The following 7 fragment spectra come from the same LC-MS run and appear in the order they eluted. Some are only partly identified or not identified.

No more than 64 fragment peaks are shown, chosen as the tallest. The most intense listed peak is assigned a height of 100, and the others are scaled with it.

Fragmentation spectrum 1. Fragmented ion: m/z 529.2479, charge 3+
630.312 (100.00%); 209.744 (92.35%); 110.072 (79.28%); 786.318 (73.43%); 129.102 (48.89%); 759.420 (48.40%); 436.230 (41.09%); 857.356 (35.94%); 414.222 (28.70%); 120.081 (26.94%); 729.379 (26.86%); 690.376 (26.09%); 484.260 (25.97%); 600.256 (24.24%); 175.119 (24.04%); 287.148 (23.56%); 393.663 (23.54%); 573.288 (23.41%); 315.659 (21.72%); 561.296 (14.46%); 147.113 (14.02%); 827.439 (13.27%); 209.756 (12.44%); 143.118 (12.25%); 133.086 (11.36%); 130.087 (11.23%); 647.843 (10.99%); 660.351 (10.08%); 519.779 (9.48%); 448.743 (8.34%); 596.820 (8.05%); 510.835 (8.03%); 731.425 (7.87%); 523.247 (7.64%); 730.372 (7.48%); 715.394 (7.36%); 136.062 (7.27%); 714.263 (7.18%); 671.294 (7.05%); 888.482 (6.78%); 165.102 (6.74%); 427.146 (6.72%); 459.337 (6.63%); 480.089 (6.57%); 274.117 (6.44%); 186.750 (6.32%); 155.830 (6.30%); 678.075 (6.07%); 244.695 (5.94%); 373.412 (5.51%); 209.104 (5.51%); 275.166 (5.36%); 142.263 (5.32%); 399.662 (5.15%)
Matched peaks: 175.119 (y1); 436.230 (y3); 573.288 (y4); 287.148 (y4^2); 630.312 (y5); 315.659 (y5^2); 729.379 (y6); 600.256 (b5); 671.294 (b6); 786.318 (b7); 393.663 (b7^2); 857.356 (b8); 523.247 (precursor-H2O^3); 110.072 (immonium H); 120.081 (immonium F)
Top candidate: (+26)-REAC(cam)GADAVGHFNR [likely, 65%]
Observed mass: 1584.722 Da

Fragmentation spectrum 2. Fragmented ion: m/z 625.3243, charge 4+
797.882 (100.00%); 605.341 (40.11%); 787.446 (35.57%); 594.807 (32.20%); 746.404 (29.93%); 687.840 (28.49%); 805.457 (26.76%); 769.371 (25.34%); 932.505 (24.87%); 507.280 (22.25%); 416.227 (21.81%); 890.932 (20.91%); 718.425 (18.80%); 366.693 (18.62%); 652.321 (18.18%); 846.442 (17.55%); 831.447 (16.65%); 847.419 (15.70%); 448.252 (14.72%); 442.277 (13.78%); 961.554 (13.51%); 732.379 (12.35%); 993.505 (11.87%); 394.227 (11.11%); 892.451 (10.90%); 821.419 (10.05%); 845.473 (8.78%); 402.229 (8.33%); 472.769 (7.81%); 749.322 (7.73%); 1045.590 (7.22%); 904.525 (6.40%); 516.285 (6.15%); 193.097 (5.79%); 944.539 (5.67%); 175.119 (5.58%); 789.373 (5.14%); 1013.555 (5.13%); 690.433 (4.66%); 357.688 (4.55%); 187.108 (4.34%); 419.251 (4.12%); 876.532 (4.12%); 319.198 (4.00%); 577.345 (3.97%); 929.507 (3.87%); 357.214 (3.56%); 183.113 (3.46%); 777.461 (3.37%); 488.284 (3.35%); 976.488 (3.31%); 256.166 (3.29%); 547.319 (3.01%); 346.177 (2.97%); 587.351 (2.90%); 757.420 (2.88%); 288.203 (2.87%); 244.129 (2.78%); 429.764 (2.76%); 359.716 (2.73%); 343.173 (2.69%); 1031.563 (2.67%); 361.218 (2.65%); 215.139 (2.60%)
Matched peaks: 175.119 (y1); 361.218 (y3); 448.252 (y4); 547.319 (y5); 846.442 (y8); 594.807 (y11^2); 652.321 (y12^2); 687.840 (y13^2); 769.371 (y14^2); 797.882 (y15^2); 847.419 (y16^2); 890.932 (y17^2); 442.277 (b4); 605.341 (b5); 718.425 (b6); 359.716 (b6^2); 805.457 (b7); 904.525 (b8); 961.554 (b9); 976.488 (b18^2); 789.373 (y15-NH3^2); 787.446 (b7-H2O); 394.227 (b7-H2O^2); 577.345 (a5); 690.433 (a6); 777.461 (a7); 876.532 (a8); 187.108 (int(SV)); 215.139 (int(TL)); 244.129 (int(SVG)); 343.173 (int(DAR)); 357.214 (int(LSVG))
Top candidate: RTLAYLSVGYADARN(deam)GQNVSVSR [confident, 98%]
Formula: C106H172N34O36; Observed mass: 2497.268 Da

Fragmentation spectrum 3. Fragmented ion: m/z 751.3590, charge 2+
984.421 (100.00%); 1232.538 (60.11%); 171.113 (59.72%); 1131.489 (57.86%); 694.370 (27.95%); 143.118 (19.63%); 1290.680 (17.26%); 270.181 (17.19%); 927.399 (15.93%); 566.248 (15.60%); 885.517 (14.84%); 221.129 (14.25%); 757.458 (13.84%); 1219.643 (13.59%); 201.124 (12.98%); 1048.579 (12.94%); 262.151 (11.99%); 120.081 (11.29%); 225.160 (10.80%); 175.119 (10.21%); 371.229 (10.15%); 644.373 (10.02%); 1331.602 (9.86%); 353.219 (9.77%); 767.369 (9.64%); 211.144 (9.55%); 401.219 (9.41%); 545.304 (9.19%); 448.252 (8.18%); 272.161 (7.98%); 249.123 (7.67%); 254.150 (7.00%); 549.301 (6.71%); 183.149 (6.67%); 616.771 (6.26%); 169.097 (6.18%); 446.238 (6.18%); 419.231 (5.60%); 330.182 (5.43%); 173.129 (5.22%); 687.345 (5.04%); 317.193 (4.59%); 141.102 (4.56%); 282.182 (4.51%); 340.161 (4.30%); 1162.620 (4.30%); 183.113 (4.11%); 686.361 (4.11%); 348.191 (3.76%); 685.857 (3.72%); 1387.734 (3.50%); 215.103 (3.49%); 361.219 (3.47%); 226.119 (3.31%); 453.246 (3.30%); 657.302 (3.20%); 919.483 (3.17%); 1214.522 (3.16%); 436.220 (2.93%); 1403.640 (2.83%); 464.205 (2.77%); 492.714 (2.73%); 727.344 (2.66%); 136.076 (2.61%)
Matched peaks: 175.119 (y1); 262.151 (y2); 361.219 (y3); 448.252 (y4); 549.301 (y5); 767.369 (y6); 927.399 (y7); 464.205 (y7^2); 984.421 (y8); 492.714 (y8^2); 1131.489 (y9); 566.248 (y9^2); 1232.538 (y10); 616.771 (y10^2); 1331.602 (y11); 171.113 (b2); 270.181 (b3); 371.229 (b4); 1214.522 (y10-H2O); 657.302 (y11-H2O^2); 353.219 (b4-H2O); 143.118 (a2); 173.129 (int(VT-CO)); 183.113 (int(VT-H2O)); 201.124 (int(VT)); 221.129 (int(TF-CO)); 249.123 (int(TF)); 254.150 (int(AVT-H2O)); 272.161 (int(AVT)); 330.182 (int(VTF-H2O)); 348.191 (int(VTF)); 419.231 (int(AVTF)); 120.081 (immonium F)
Top candidate: VAVTFGC(cam)W(diox)TSVSR [probable, 90%]
Formula: C65H100N18O21S; Observed mass: 1500.703 Da

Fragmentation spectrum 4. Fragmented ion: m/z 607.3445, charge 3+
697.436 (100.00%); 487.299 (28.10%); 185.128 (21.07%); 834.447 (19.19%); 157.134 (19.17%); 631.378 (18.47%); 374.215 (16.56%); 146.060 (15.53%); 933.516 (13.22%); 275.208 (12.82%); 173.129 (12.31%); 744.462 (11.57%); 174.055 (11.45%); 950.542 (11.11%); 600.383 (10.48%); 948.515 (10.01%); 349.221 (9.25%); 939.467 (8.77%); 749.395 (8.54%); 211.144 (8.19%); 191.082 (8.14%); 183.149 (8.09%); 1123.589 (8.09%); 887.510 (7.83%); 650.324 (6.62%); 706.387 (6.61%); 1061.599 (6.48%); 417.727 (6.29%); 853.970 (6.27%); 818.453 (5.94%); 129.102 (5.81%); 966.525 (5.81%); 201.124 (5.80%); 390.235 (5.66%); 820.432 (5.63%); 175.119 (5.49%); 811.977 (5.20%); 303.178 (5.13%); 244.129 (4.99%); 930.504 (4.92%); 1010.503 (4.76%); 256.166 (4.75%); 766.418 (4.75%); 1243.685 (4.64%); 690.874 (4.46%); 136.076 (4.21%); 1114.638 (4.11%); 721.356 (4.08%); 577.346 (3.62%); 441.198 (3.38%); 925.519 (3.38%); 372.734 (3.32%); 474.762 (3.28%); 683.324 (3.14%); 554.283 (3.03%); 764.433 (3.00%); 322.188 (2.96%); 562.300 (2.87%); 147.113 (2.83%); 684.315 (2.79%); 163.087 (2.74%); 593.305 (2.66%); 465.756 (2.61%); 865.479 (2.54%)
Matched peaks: 175.119 (y1); 303.178 (y3); 374.215 (y4); 487.299 (y5); 600.383 (y6); 697.436 (y7); 349.221 (y7^2); 887.510 (y8); 1114.638 (y10); 1243.685 (y11); 690.874 (y12^2); 818.453 (y15^2); 853.970 (y16^2); 185.128 (b2); 256.166 (b3); 577.346 (b6); 706.387 (b7); 834.447 (b8); 417.727 (b8^2); 933.516 (b9); 1123.589 (b10); 562.300 (b10^2); 157.134 (a2); 183.149 (int(PL-CO)); 211.144 (int(PL)); 322.188 (int(ALH))
Top candidate: IAAALHEQVW(kyn)PLLAAGR [probable, 90%]
Formula: C83H134N24O22; From protein: NAD(P)H-quinone oxidoreductase (H16_A1046, Q0KCT3); Observed mass: 1819.012 Da

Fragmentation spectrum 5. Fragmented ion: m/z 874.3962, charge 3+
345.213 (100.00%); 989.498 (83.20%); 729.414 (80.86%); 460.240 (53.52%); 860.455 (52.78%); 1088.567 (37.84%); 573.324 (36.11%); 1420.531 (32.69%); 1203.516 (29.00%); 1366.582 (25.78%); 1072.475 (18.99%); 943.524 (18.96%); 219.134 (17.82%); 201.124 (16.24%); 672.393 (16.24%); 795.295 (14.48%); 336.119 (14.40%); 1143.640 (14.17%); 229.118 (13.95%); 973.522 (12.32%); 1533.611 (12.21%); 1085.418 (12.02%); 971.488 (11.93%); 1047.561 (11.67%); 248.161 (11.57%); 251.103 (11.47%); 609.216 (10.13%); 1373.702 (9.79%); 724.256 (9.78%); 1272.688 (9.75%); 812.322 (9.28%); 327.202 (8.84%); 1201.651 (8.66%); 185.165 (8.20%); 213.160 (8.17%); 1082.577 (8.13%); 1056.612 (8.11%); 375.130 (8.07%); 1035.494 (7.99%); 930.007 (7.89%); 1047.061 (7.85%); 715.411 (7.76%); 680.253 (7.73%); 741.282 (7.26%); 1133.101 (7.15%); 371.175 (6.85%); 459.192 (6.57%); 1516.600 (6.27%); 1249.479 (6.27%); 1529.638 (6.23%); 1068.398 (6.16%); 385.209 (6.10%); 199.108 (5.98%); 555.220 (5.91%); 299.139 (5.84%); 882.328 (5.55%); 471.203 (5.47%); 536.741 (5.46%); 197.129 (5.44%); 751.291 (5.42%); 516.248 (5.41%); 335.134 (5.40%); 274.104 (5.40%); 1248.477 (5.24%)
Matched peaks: 248.161 (y2); 345.213 (y3); 460.240 (y4); 573.324 (y5); 672.393 (y6); 729.414 (y7); 860.455 (y8); 989.498 (y9); 1088.567 (y10); 1201.651 (y11); 1373.702 (y13); 336.119 (b3); 741.282 (b7); 812.322 (b8); 1085.418 (b11); 1248.477 (b12); 1420.531 (b14); 1533.611 (b15); 327.202 (y3-H2O); 971.488 (y9-H2O); 375.130 (b4-H2O); 724.256 (b7-NH3); 795.295 (b8-NH3); 882.328 (b9-NH3); 1068.398 (b11-NH3); 1516.600 (b15-NH3); 185.165 (int(LV-CO)); 199.108 (int(PT)); 201.124 (int(DL-CO)); 213.160 (int(LV)); 229.118 (int(DL)); 274.104 (int(SGE)); 335.134 (int(GYN)); 385.209 (int(GDLV)); 1249.479 (b12 13C)
Top candidate: GN(deam)YGYNAASGEYGDLVEMGVLDPTK [possible, 50%]; GNYGYN(deam)AASGEYGDLVEMGVLDPTK [possible, 45%]
From protein: Chaperonin GroEL (groEL, Q0KDR7); Observed mass: 2620.167 Da

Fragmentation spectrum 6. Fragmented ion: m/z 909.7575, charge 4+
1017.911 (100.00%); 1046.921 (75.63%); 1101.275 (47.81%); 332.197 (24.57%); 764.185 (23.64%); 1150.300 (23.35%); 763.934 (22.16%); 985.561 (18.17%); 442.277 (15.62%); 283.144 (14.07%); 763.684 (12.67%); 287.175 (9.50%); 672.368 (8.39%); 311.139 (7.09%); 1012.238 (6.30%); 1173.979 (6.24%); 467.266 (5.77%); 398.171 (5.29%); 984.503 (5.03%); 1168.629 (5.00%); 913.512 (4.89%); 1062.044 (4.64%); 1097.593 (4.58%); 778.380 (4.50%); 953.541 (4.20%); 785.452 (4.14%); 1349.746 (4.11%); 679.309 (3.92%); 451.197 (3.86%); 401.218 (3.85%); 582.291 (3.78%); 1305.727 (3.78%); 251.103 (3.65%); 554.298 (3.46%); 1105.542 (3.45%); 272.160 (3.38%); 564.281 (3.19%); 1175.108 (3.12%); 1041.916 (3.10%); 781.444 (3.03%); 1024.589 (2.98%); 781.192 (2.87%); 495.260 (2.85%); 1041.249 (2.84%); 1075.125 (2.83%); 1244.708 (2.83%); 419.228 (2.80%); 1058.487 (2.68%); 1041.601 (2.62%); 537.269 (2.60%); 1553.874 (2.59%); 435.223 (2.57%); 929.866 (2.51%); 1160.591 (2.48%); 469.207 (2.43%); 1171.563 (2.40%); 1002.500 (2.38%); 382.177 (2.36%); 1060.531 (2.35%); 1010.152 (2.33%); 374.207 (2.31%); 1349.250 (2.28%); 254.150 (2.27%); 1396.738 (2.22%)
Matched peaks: 442.277 (y4); 672.368 (y6); 785.452 (y7); 913.512 (y8); 1553.874 (y14); 1024.589 (y19^2); 1244.708 (y23^2); 985.561 (y28^3); 1017.911 (y29^3); 1046.921 (y30^3); 1101.275 (y31^3); 1150.300 (y32^3); 1173.979 (y33^3); 332.197 (b3); 495.260 (b4); 582.291 (b5); 554.298 (y5-NH3); 564.281 (b5-H2O); 467.266 (a4); 251.103 (int(YS)); 283.144 (int(FY-CO)); 311.139 (int(FY)); 382.177 (int(AFY)); 398.171 (int(FYS)); 469.207 (int(AFYS))
Top candidate: LAFYSPPAAARPLETPAGLRPLMSLVQITEPGIR picked at isotope +3 [probable, 90%]
Formula: C166H270N44O45S; From protein: Chromosome partition protein Smc (smc, Q0KA09); Observed mass: 3635.001 Da (M+3 peak)

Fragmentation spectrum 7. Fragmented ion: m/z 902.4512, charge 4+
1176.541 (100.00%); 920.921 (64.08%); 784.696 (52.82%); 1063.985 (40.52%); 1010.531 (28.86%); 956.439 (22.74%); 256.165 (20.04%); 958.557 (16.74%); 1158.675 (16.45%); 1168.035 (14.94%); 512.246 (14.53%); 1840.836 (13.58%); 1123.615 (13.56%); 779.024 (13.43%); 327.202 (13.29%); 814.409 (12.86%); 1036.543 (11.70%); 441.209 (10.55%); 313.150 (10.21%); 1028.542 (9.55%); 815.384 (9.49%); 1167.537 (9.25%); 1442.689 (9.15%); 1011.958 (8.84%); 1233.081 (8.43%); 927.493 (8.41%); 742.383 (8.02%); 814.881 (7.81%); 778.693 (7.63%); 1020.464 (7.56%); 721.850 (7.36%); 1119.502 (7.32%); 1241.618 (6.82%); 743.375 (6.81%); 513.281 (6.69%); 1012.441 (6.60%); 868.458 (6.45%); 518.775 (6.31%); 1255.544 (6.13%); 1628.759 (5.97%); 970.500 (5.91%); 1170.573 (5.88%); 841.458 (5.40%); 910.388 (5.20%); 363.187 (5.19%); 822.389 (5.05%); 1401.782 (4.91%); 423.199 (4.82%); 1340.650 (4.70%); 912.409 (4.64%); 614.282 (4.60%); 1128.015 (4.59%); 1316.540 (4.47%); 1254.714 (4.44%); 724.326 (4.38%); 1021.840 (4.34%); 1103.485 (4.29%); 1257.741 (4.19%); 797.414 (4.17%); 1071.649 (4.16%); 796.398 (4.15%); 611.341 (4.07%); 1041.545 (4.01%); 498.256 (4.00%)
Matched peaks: 363.187 (y3); 1036.543 (y8); 518.775 (y8^2); 1442.689 (y11); 721.850 (y11^2); 1628.759 (y13); 814.881 (y13^2); 1840.836 (y15); 920.921 (y15^2); 614.282 (y15^3); 956.439 (y16^2); 1020.464 (y17^2); 1063.985 (y18^2); 1128.015 (y19^2); 1176.541 (y20^2); 784.696 (y20^3); 1233.081 (y21^2); 822.389 (y21^3); 256.165 (b3); 327.202 (b4); 513.281 (b5); 743.375 (b7); 814.409 (b8); 927.493 (b9); 1028.542 (b10); 1254.714 (b12); 912.409 (y15-NH3^2); 1011.958 (y17-NH3^2); 1119.502 (y19-NH3^2); 1167.537 (y20-H2O^2); 1168.035 (y20-NH3^2); 796.398 (b8-H2O); 1010.531 (b10-H2O); 1123.615 (b11-H2O); 313.150 (int(PQS)); 441.209 (int(PQSQ)); 512.246 (int(PQSQA)); 815.384 (y13^2 13C)
Top candidate: AALAWTEALTLLPQSQAPDADYQDLREQFSEK picked at isotope +1 [confident, 99%]
Formula: C160H245N41O54; Observed mass: 3605.776 Da (M+1 peak)

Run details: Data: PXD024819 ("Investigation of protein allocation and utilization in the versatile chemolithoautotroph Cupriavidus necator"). Species sampled: Cupriavidus necator H16. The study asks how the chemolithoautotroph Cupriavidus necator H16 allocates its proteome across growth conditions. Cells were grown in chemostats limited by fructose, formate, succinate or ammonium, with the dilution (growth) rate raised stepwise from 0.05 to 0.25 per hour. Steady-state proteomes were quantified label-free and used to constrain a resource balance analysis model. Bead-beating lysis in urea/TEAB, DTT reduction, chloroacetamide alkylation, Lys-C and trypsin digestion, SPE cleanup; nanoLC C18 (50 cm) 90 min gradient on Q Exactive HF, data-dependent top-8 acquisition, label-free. Proteins were proteolysed with trypsin. Spectra were recorded on Q Exactive HF using HCD fragmentation.